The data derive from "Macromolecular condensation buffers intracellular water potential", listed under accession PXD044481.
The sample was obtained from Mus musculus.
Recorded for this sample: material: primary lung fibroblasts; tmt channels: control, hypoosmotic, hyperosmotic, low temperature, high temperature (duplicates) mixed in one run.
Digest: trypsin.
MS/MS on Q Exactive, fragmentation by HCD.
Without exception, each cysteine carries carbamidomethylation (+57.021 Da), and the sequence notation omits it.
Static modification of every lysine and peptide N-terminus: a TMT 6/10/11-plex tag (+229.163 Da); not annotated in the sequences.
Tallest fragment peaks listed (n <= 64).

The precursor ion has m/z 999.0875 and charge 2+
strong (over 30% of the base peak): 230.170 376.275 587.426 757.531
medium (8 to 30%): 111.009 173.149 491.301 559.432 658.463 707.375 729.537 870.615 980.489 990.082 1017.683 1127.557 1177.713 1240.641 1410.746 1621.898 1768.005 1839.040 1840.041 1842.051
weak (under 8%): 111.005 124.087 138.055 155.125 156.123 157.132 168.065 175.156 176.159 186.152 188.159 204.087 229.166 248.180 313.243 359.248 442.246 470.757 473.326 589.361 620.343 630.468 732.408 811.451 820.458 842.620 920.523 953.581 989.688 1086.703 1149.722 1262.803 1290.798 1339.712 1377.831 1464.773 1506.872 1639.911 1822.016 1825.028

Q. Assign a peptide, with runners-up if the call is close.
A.
- KAVLFCLSEDK | 0.99

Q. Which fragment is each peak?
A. 376.275 is y(1) +K; 491.301 is y(2) +D; 620.343 is y(3) +E; 707.375 is y(4) +S; 820.458 is y(5) +L; 980.489 is y(6) +C; 1127.557 is y(7) +F; 1240.641 is y(8) +L; 1339.712 is y(9) +V; 1410.746 is y(10) +A; 587.426 is b(1) +K; 658.463 is b(2) +A; 757.531 is b(3) +V; 870.615 is b(4) +L; 1017.683 is b(5) +F; 1177.713 is b(6) +C; 589.361 is b(6)++; 1290.798 is b(7) +L; 1377.831 is b(8) +S; 1506.872 is b(9) +E; 1621.898 is b(10) +D; 811.451 is b(10)++; 359.248 is y(1)-NH3; 559.432 is a(1); 630.468 is a(2); 729.537 is a(3); 842.620 is a(4); 989.688 is a(5); 1149.722 is a(6); 1262.803 is a(7); 990.082 is precursor-H2O++; 230.170 is cleaved tag

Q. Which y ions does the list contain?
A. y1, y2, y3, y4, y5, y6, y7, y8, y9 and y10.